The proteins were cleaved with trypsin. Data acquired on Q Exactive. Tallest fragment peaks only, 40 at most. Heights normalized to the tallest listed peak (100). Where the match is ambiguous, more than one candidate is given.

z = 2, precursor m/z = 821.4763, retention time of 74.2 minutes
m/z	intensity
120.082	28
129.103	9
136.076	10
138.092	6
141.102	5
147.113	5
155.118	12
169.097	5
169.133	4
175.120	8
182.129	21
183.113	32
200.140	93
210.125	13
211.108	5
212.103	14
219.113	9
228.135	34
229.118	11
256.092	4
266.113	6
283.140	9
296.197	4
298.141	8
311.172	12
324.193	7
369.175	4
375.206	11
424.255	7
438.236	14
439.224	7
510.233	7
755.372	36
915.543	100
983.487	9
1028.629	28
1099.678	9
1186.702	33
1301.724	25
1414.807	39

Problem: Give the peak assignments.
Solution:
120.08,F immonium
175.12,y(1)+
200.14,a(2)+
210.13,b(2)-H2O+
211.11,b(2)-NH3+
228.14,b(2)+
229.12,int LD
311.17,int PVN
324.19,b(3)-NH3+
424.26,int LPVN
438.24,b(4)-H2O+
439.22,b(4)-NH3+
915.54,y(8)+
1028.63,y(9)+
1186.70,y(11)+
1301.72,y(12)+
1414.81,y(13)+

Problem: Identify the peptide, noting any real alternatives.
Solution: QVLDSALPVNILGFR, probability 99%

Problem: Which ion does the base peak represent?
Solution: The ion at m/z 915.543 is y(8)+, corresponding to the last 8 residues (PVNILGFR), charge 1+.

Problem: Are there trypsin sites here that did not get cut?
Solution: No.

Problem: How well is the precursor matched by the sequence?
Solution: By calculation the m/z is 821.4698, which means an error of +7.9 ppm.

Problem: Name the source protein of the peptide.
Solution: ABC transporter permease (FUT82_04220, A0AAE6IS68, Treponema phagedenis), residues 183 to 197; the same sequence is also encoded elsewhere (other genes: 1).